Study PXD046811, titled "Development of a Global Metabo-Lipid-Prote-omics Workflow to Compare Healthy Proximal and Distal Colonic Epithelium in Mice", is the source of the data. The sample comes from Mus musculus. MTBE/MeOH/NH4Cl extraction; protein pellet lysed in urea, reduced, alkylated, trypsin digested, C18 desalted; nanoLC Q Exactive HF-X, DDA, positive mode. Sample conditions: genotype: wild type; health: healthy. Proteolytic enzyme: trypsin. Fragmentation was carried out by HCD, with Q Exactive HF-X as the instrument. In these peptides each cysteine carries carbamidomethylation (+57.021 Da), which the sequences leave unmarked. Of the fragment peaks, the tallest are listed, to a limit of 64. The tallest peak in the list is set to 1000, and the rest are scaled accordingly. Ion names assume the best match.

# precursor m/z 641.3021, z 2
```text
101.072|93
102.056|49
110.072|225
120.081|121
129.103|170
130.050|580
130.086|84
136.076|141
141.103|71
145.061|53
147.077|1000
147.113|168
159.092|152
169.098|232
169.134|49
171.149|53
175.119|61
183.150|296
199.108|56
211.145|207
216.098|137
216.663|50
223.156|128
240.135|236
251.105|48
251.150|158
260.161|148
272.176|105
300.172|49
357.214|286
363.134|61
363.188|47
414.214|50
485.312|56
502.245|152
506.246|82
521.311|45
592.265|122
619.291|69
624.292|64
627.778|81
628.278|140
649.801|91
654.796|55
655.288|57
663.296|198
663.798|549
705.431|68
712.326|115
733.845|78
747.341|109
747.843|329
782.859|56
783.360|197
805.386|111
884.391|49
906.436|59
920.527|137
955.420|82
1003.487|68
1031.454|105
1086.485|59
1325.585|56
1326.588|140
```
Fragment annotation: 102.056 = imm E, 110.072 = imm H, 120.081 = imm F, 129.103 = y1-H2O+, 130.086 = y1-NH3+, 147.113 = y1+, 223.156 = a2+, 251.150 = b2+, 363.188 = y3+, 1031.454 = y8+
Proposed sequence: HLCFVFDSEK
ID confidence: highly likely
Modified residues: only the fixed ones; Matched intensity: 14%; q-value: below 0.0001; Species: Mus musculus; Precursor neutral mass: 1280.590 Da; Stretches of unproven order: H1-L2, C3-D7, S8-E9